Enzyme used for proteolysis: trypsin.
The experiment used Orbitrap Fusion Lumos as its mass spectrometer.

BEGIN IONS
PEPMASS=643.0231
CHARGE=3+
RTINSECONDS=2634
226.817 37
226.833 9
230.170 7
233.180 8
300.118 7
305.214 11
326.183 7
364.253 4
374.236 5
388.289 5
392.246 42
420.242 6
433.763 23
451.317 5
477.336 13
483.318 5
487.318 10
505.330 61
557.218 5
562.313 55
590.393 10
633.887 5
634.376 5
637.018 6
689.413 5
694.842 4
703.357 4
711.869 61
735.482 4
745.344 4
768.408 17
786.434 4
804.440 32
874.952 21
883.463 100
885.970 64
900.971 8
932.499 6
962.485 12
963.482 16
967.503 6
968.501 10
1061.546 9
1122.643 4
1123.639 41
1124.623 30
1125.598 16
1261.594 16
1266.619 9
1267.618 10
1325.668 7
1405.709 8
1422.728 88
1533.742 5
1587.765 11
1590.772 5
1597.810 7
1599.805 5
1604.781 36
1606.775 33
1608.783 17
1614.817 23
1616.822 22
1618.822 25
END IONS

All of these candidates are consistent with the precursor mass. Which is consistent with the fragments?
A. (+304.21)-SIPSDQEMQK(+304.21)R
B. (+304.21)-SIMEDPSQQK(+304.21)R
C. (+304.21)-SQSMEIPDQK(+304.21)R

The answer is A. b and y ion matches: 13 for A, 6 for B and 3 for C.

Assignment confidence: very strong, 99%
Labelled peaks:
- 1422.73: y9
- 711.87: y9++
- 505.33: b2
- 562.31: y6++
- 392.25: b1
- 804.44: b5
- 433.76: y4++
- 768.41: y10++
- 477.34: a2
- 305.21: whole tag
- 487.32: b2-H2O
- 590.39: y2-NH3
- 1061.55: b7
- 1405.71: y9-NH3
- 1325.67: y8
- 300.12: PSD internal
- 932.50: b6
- 637.02: prec-H2O+++
- 557.22: PSDQE internal
- 689.41: b4
- 786.43: b5-H2O
- 735.48: y3
- 703.36: y9-NH3++
- 364.25: a1